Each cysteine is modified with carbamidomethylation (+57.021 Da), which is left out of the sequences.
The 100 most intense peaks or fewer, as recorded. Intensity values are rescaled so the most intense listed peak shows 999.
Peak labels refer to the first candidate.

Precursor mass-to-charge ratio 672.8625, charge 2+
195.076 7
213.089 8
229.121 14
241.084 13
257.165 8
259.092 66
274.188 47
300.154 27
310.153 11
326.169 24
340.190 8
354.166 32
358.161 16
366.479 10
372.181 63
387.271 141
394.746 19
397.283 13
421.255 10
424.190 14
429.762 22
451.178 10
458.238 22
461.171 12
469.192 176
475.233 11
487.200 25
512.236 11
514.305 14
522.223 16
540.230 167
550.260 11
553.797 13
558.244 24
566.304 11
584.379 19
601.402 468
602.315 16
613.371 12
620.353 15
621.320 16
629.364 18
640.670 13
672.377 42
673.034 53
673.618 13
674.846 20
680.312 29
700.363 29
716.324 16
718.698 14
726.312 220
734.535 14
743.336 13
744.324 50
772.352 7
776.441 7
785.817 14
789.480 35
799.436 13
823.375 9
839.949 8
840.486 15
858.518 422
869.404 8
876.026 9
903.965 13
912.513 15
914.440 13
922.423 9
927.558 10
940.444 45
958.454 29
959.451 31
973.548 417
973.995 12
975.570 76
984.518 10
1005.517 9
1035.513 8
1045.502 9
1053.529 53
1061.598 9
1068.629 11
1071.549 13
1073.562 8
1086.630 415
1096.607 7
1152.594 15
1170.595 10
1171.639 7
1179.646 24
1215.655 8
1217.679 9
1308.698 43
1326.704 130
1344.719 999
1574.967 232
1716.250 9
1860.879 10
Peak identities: 274.188: y2 +VR; 387.271: y3 +I; 601.402: y4 +K(+86.04); 858.518: y6 +AW; 429.762: y6 2+; 973.548: y7 +D; 1086.630: y8 +L; 1215.655: y9 +E; 259.092: b2 +EE; 372.181: b3 +L; 487.200: b4 +D; 558.244: b5 +A; 744.324: b6 +W; 958.454: b7 +K(+86.04); 1071.549: b8 +I; 1170.595: b9 +V; 257.165: y2-NH3; 584.379: y4-NH3; 421.255: y6-NH3 2+; 1068.629: y8-H2O; 241.084: b2-H2O; 354.166: b3-H2O; 469.192: b4-H2O; 540.230: b5-H2O; 726.312: b6-H2O; 940.444: b7-H2O; 1053.529: b8-H2O; 1152.594: b9-H2O; 716.324: a6; 1344.719: p; 300.154: internal LDA; 358.161: internal ELD; 514.305: internal WK(+86.04)I; 613.371: internal WK(+86.04)IV; 959.451: b7 isotope
Hits:
  EELDAWK(+86.04)IVR [90%]
Elemental formula: C61H97N15O19
Monoisotopic mass: 1343.7085 Da
Matched intensity: 75%
Backbone bonds with an ion: 9 of 9
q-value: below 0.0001
Source protein: von Willebrand factor A domain-containing protein 8 (Vwa8, Q8CC88)
Species: Mus musculus
Neutral mass: 1343.710 Da
Order not fixed by the main ion series: none

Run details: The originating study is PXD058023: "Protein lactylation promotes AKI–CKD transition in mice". Sampled organism(s): Mus musculus. Conditions of this sample: material: kidney. Digestion of the proteins employed trypsin. Acquisition instrument: timsTOF Pro. Note that fragments of known charge are reported as if singly charged.